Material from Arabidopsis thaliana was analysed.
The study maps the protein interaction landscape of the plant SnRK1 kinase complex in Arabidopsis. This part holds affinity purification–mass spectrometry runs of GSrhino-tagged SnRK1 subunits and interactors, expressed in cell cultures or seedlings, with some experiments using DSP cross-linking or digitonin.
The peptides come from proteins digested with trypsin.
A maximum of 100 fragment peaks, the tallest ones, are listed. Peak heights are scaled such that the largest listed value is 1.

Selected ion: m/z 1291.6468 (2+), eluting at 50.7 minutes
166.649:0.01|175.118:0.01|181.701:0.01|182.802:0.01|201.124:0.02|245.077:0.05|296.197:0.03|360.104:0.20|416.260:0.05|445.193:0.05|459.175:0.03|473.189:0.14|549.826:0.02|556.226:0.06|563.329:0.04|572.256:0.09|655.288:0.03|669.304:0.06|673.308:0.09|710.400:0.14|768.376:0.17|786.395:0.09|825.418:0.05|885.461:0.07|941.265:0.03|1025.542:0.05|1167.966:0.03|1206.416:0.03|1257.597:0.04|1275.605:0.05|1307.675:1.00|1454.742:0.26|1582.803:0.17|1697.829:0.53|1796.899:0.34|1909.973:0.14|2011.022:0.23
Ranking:
1. DEDIVTLVDQFPGQSIDFFGALR: 99%
PTMs: none | Molecular formula: C117H176N28O38 | Theoretical neutral mass: 2581.2700 Da | Mass error: +3.5 ppm | Precursor neutral mass: 2581.279 Da | Order not fixed by the main ion series: D1-E2, P12-Q14, S15-I16, G20-L22
Fragment assignments: y(1)+ 175.118 | VT internal 201.124 | b(2)+ 245.077 | b(3)+ 360.104 | y(4)+ 416.260 | a(4)+ 445.193 | b(4)+ 473.189 | y(5)+ 563.329 | b(5)+ 572.256 | b(6)-H2O+ 655.288 | b(6)+ 673.308 | y(6)+ 710.400 | b(7)-H2O+ 768.376 | b(7)+ 786.395 | y(7)+ 825.418 | b(8)+ 885.461 | y(9)+ 1025.542 | b(11)-H2O+ 1257.597 | b(11)+ 1275.605 | y(12)+ 1307.675 | y(13)+ 1454.742 | y(14)+ 1582.803 | y(15)+ 1697.829 | y(16)+ 1796.899 | y(17)+ 1909.973 | y(18)+ 2011.022